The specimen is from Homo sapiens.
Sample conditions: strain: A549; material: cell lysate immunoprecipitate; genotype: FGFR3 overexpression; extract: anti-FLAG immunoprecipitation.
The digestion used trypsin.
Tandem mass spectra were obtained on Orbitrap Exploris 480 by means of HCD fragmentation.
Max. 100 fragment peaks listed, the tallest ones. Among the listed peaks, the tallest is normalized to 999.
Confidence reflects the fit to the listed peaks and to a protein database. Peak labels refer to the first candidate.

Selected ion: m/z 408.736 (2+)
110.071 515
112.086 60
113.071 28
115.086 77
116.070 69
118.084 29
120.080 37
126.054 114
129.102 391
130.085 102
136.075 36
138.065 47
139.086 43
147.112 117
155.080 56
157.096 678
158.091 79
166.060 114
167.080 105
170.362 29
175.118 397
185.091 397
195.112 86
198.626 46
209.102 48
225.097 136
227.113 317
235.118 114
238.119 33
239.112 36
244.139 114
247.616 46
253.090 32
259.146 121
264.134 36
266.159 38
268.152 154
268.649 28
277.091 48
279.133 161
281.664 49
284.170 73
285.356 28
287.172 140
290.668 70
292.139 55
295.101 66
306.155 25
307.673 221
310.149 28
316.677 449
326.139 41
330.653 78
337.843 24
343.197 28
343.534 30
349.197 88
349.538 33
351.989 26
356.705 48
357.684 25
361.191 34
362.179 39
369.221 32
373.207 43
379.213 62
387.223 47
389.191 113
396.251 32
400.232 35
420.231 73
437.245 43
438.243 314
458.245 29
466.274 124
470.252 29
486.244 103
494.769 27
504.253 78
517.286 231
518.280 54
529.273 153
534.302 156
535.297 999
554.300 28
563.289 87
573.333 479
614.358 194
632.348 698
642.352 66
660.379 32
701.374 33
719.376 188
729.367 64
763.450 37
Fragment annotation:
imm R-NH3 112.086
y1-NH3 158.091
y1 175.118
b2-NH3 227.113
b2 244.139
y5^2+ 287.172
y6-NH3^2+ 356.705
b5 529.273
y5 573.333
a6 614.358
b6 642.352
Best match: SRDAVLR - 45% or RSVGELR - 15%
Observed mass: 815.457 Da